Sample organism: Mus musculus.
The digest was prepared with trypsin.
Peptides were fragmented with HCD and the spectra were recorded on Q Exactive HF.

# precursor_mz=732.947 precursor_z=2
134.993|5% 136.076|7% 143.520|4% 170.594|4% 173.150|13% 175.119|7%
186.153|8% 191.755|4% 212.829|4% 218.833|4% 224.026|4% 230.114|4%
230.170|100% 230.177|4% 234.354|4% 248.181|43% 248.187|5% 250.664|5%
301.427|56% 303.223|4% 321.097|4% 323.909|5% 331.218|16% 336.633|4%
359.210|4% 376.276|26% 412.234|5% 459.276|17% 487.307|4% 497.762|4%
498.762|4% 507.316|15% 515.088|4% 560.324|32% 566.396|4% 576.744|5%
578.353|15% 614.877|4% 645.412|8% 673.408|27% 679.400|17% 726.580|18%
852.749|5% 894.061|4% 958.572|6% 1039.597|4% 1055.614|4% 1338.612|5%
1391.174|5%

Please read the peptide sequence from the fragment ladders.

Charge 2+ and m/z 732.947 put the neutral mass of the precursor at 1463.879 Da.

y ladder, read from the C-terminal end, beginning with water plus a proton (19.018):
y1 376.276: +357.258 = K(+229.16)
y2 507.316: +131.040 = M
y3 578.353: +71.037 = A
y4 679.400: +101.047 = T
The gap from the last y ion to the whole peptide (MH+) is 785.49, which corresponds to residues not identified by this step

Starting from a proton (1.007), the b series reads from the N-terminus:
b1 331.218: +330.211 = T with the terminal +229.16
b2 459.276: +128.058 = Q
b3 560.324: +101.048 = T
b4 673.408: +113.084 = L/I
b(n) 958.572: +285.164 = possibly V + W
(MH+ - H2O) less the final b ion: 488.30 = possibly K(+229.16) + M

The complement of y 679.400 lies 113.09 from b 673.408: L/I

The peptide (+229.16)-TQTIITAMK(+229.16) is the match, with a theoretical mass of 1463.879 Da. Note that the steps do not separate L from I.

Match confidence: confident, 99%
Marked peaks: {"230.170": "cleaved tag", "303.223": "a1", "331.218": "b1", "376.276": "y1", "459.276": "b2", "507.316": "y2", "560.324": "b3", "578.353": "y3", "645.412": "a4", "673.408": "b4", "679.400": "y4", "958.572": "b7"}